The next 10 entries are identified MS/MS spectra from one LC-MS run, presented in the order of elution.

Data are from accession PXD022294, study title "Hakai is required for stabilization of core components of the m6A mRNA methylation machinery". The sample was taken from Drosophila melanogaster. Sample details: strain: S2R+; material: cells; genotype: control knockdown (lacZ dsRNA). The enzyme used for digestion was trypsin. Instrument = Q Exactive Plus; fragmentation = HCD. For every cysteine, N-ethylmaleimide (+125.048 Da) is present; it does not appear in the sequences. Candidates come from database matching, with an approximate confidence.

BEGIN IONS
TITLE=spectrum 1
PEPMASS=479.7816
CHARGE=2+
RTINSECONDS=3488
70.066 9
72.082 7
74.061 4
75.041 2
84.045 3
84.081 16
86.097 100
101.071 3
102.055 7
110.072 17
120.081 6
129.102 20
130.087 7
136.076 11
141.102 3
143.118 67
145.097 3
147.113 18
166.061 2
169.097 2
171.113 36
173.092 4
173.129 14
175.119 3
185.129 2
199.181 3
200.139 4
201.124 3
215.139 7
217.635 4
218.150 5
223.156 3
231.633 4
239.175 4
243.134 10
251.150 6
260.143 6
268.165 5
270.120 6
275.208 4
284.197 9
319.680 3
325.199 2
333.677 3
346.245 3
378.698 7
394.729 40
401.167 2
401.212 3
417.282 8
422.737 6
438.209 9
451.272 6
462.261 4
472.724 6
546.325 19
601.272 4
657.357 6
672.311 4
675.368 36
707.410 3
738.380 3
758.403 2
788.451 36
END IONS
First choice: GLLEEAAKK
Probability correct: 0.99
Modified residues: none; Observed mass: 957.549 Da
Assigned peaks: 86.097 (imm L/I), 143.118 (a2), 394.729 (y7++), 675.368 (y6), 788.451 (y7), 171.113 (b2), 129.102 (y1-H2O), 546.325 (y5), 147.113 (y1), 84.081 (imm K-NH3), 243.134 (internal LE), 284.197 (b3), 417.282 (y4), 215.139 (internal LE-CO), 130.087 (y1-NH3), 102.055 (imm E), 451.272 (y8++), 657.357 (y6-H2O), 200.139 (internal AK), 275.208 (y2), 346.245 (y3), 84.045 (imm E-H2O), 401.167 (internal EEAA)

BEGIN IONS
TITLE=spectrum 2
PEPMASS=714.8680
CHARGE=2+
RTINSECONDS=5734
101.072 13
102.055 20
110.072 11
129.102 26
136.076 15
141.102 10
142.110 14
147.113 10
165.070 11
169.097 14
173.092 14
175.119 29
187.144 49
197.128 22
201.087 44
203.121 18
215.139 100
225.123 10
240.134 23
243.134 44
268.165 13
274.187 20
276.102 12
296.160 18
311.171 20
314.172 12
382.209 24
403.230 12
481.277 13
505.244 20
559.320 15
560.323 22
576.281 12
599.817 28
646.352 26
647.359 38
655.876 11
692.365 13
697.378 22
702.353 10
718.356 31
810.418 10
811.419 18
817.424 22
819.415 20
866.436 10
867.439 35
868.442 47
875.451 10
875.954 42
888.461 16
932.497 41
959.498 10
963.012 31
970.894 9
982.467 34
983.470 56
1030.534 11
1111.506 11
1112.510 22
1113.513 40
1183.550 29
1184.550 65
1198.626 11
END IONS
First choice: MVPAAAAVAAAPM[Oxidation]GGK
Probability correct: 0.90
Modified residues: oxidation on M13; Observed mass: 1427.721 Da
Assigned peaks: 718.356 (y8), 599.817 (y14++), 129.102 (y1-H2O), 817.424 (y9), 505.244 (y5), 203.121 (a2), 888.461 (y10), 576.281 (y6), 1198.626 (y14), 1030.534 (y12), 959.498 (y11), 147.113 (y1)

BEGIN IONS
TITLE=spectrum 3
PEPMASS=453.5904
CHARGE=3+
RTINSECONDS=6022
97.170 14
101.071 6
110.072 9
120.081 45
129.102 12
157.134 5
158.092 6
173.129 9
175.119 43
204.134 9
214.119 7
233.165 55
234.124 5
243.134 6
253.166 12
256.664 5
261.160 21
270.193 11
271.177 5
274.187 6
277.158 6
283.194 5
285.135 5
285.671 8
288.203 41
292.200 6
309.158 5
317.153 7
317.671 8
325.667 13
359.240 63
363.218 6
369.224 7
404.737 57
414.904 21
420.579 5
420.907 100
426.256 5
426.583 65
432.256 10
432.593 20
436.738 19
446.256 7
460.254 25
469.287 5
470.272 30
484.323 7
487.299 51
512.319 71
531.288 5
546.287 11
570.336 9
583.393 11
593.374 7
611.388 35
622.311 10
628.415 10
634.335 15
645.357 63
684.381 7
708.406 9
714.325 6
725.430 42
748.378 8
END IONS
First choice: LRLEVNM[Oxidation]QALR
Probability correct: 0.99
Modified residues: oxidation on M7; Observed mass: 1357.749 Da
Assigned peaks: 512.319 (b4), 359.240 (y3), 487.299 (y4), 175.119 (y1), 725.430 (b6), 288.203 (y2), 611.388 (b5), 470.272 (y4-NH3), 436.738 (b7++), 634.335 (y5), 253.166 (b2-NH3), 583.393 (a5), 270.193 (b2), 432.256 (precursor-CH4SO+++), 708.406 (b6-NH3), 570.336 (y5-CH4SO), 317.671 (y5++), 748.378 (y6), 285.671 (y5-CH4SO++), 684.381 (y6-CH4SO), 214.119 (internal VN), 484.323 (a4), 593.374 (b5-H2O), 363.218 (b6++), 158.092 (y1-NH3), 101.071 (imm Q), 243.134 (internal LE), 271.177 (y2-NH3), 469.287 (y4-H2O), 256.664 (b4++), 309.158 (y5-NH3++)

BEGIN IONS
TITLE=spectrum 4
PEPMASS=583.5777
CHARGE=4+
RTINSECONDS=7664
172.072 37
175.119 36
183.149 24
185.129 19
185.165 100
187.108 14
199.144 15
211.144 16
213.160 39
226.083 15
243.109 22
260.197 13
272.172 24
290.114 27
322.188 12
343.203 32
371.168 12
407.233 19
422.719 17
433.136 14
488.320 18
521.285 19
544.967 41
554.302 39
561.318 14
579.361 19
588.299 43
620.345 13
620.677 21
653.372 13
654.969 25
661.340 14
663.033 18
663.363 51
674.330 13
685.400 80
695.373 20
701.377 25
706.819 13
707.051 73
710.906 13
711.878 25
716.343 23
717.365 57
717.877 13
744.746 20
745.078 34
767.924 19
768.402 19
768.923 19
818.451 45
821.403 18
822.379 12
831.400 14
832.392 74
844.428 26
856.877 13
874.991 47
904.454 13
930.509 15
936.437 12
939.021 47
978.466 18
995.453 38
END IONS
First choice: VLNQQLTNHIRDTLPGLRDK
Probability correct: 0.90
Modified residues: none; Observed mass: 2330.282 Da
Assigned peaks: 185.165 (a2), 685.400 (y6), 707.051 (y18+++), 874.991 (y15++), 939.021 (y16++), 818.451 (y14++), 213.160 (b2), 745.078 (y19+++ M+1), 343.203 (y6++), 744.746 (y19+++), 767.924 (y13++), 930.509 (y16-NH3++), 710.906 (y12++), 371.168 (internal NQQ)

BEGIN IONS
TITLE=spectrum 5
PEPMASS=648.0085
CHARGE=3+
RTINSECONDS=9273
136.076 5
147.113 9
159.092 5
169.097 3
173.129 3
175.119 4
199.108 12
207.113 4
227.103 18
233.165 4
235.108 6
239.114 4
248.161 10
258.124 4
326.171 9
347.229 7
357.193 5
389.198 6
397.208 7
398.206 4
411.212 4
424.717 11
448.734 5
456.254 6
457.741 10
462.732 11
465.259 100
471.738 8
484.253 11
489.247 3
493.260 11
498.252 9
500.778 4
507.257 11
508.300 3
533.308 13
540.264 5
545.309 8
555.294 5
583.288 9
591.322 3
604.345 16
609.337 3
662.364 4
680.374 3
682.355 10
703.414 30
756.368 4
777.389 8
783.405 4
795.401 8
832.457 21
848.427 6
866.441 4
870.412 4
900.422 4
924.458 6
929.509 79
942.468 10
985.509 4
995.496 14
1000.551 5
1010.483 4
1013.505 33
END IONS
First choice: EKTHIADFAPEVAWVTK
Probability correct: 0.99
Modified residues: none; Observed mass: 1941.004 Da
Assigned peaks: 465.259 (y8++), 929.509 (y8), 1013.505 (b9), 703.414 (y6), 832.457 (y7), 227.103 (internal PE), 604.345 (y5), 995.496 (b9-H2O), 533.308 (y4), 199.108 (internal PE-CO), 507.257 (b9++), 462.732 (b8-H2O++), 248.161 (y2), 682.355 (internal PEVAWV), 942.468 (b8), 147.113 (y1), 583.288 (internal PEVAW), 326.171 (internal PEV), 498.252 (b9-H2O++), 795.401 (b7), 777.389 (b7-H2O), 471.738 (b8++), 347.229 (y3), 397.208 (internal APEV), 389.198 (b7-H2O++), 924.458 (b8-H2O), 456.254 (y8-H2O++), 357.193 (internal VAW), 1000.551 (y9), 159.092 (imm W), 662.364 (b6-H2O), 239.114 (internal TH), 985.509 (a9), 783.405 (y14-H2O++), 398.206 (b7++), 500.778 (y9++), 258.124 (internal AW), 609.337 (b5), 680.374 (b6), 169.097 (internal AP), 591.322 (b5-H2O)

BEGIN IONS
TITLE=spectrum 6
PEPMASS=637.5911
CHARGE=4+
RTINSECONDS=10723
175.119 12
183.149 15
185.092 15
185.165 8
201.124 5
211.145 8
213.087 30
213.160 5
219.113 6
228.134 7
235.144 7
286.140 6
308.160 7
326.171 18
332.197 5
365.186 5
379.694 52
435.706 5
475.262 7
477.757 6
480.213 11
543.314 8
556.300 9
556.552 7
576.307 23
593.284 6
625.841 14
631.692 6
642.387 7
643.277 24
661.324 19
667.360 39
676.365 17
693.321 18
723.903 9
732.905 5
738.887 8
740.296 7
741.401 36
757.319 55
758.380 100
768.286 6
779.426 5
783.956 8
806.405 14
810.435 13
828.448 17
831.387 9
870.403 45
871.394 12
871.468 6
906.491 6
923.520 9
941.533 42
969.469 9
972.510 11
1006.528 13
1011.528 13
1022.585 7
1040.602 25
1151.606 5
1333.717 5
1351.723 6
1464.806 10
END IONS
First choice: DPLPIGNERLELEVTLPGEGKDR
Probability correct: 0.90
Modified residues: none; Observed mass: 2546.335 Da
Assigned peaks: 758.380 (y7), 379.694 (y7++), 741.401 (y20+++), 213.087 (b2), 661.324 (y6), 326.171 (b3), 185.092 (a2), 1006.528 (y18++), 175.119 (y1), 972.510 (y9), 556.300 (y20++++), 738.887 (b13++), 556.552 (y20++++ M+1), 475.262 (y4), 308.160 (b3-H2O), 477.757 (y9-H2O++), 871.468 (y8), 779.426 (b14-H2O++)
Probable co-eluting peptide: GIDIKDVSLVINYDM[Oxidation]AK/3 at m/z 637.34, with 286.140 (b3), 365.186 (y3), 480.213 (y4), 643.277 (y5), 757.319 (y6), 828.448 (b8), 870.403 (y7), 941.533 (b9), 969.469 (y8), 1040.602 (b10)

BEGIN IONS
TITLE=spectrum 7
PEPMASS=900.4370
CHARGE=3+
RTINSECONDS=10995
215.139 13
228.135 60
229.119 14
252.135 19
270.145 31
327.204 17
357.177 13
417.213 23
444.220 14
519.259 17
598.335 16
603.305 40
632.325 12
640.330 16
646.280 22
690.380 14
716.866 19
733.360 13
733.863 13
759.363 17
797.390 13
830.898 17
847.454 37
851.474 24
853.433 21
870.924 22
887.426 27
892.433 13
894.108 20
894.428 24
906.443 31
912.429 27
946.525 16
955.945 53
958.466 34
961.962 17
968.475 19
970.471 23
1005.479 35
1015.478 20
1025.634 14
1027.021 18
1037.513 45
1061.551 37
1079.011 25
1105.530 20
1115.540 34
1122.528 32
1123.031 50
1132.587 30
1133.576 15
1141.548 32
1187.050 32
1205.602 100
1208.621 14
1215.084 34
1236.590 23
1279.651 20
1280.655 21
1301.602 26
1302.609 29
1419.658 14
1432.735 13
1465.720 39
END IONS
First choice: GAVVESFVSYCGGLPAPEHSNNALR
Probability correct: 0.90
Modified residues: only the fixed ones; Observed mass: 2698.289 Da
Assigned peaks: 1205.602 (y11), 228.135 (b3), 955.945 (y17++), 1123.031 (y20++ M+1), 1037.513 (y9), 603.305 (y11++), 1005.479 (y18++), 1122.528 (y20++), 1187.050 (y21++), 912.429 (y16++), 1079.011 (y19++), 894.428 (precursor-H2O+++), 1236.590 (y22++), 716.866 (y14++), 327.204 (b4), 519.259 (y9++), 830.898 (y15++), 1432.735 (y14)

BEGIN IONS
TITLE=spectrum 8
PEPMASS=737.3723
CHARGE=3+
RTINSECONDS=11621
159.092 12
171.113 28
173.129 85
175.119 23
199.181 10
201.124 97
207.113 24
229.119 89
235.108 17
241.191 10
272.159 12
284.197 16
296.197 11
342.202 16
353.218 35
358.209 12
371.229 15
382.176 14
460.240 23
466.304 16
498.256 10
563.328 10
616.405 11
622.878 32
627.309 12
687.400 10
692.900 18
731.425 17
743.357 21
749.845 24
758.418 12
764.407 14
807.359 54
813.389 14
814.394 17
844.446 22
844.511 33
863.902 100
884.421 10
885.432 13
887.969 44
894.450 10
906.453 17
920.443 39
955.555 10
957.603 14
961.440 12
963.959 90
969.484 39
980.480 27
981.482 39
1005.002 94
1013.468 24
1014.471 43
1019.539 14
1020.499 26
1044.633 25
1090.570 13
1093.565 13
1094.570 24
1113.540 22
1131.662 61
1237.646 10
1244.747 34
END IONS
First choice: GIISILDEECLRPGEPTDK
Probability correct: 0.90
Modified residues: only the fixed ones; Observed mass: 2209.095 Da
Assigned peaks: 863.902 (y14++), 963.959 (y16++), 807.359 (y13++), 920.443 (y15++), 353.218 (b4-H2O), 171.113 (b2), 1020.499 (y17++), 749.845 (y12++), 460.240 (y4), 743.357 (y7), 284.197 (b3), 466.304 (b5-H2O), 342.202 (internal ILD), 371.229 (b4)

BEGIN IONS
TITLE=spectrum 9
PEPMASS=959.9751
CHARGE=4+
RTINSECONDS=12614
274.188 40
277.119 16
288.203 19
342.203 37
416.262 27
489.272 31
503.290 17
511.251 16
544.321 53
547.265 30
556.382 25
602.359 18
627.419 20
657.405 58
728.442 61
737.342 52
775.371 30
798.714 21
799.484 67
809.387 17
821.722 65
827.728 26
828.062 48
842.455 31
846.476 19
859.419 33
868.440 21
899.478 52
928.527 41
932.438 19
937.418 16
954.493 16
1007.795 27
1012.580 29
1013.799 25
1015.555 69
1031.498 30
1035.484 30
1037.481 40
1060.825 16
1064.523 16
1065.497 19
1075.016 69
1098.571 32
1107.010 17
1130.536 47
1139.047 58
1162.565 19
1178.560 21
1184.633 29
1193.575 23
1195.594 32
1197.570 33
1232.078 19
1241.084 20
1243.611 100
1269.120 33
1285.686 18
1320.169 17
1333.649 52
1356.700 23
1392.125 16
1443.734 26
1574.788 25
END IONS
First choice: LHDDVDLEQIAAESHGHVGADLASLCSEAALQQIR
Probability correct: 0.90
Modified residues: only the fixed ones; Observed mass: 3835.871 Da
Assigned peaks: 1243.611 (y10), 1015.555 (y9), 799.484 (y7), 728.442 (y6), 657.405 (y5), 544.321 (y4), 737.342 (b21+++), 828.062 (b24+++ M+1), 928.527 (y8), 1197.570 (b23++), 416.262 (y3), 827.728 (b24+++), 1443.734 (y12), 1356.700 (y11), 798.714 (b23+++), 1178.560 (b10), 1241.084 (b24++), 288.203 (y2), 1232.078 (b24-H2O++), 1060.825 (b30+++)

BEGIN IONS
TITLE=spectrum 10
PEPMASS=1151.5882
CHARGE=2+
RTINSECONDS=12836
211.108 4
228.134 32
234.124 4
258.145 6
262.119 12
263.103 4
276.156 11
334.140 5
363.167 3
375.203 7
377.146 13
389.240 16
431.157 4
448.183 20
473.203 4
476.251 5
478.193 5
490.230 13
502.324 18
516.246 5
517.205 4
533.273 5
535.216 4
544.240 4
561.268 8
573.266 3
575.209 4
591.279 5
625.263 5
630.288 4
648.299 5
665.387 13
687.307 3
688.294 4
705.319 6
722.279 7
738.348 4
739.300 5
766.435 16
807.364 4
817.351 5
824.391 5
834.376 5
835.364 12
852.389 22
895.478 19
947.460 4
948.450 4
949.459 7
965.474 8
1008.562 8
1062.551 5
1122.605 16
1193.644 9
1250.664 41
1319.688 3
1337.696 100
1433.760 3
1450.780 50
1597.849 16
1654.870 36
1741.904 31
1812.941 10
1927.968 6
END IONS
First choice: INFDASGFISGANIETYLLEK
Probability correct: 0.99
Modified residues: none; Observed mass: 2301.162 Da
Assigned peaks: 1337.696 (y12), 1450.780 (y13), 1250.664 (y11), 1654.870 (y15), 228.134 (b2), 1741.904 (y16), 852.389 (b8), 448.183 (internal NFDA), 895.478 (y7), 502.324 (y4), 766.435 (y6), 1122.605 (y9), 389.240 (y3), 1597.849 (y14), 377.146 (internal NFD), 665.387 (y5), 490.230 (b4), 262.119 (internal NF), 835.364 (b8-NH3), 276.156 (y2), 1812.941 (y17), 1193.644 (y10), 965.474 (b9), 561.268 (b5), 1008.562 (y8), 375.203 (b3), 705.319 (b7), 258.145 (y2-H2O), 1927.968 (y18), 334.140 (internal FDA), 834.376 (b8-H2O), 648.299 (b6), 824.391 (a8), 533.273 (a5), 630.288 (b6-H2O), 948.450 (b9-NH3), 473.203 (b4-NH3), 688.294 (b7-NH3), 544.240 (b5-NH3), 263.103 (internal FD), 211.108 (b2-NH3), 947.460 (b9-H2O), 234.124 (internal NF-CO), 687.307 (b7-H2O), 1433.760 (y13-NH3), 1319.688 (y12-H2O), 363.167 (internal ASGF)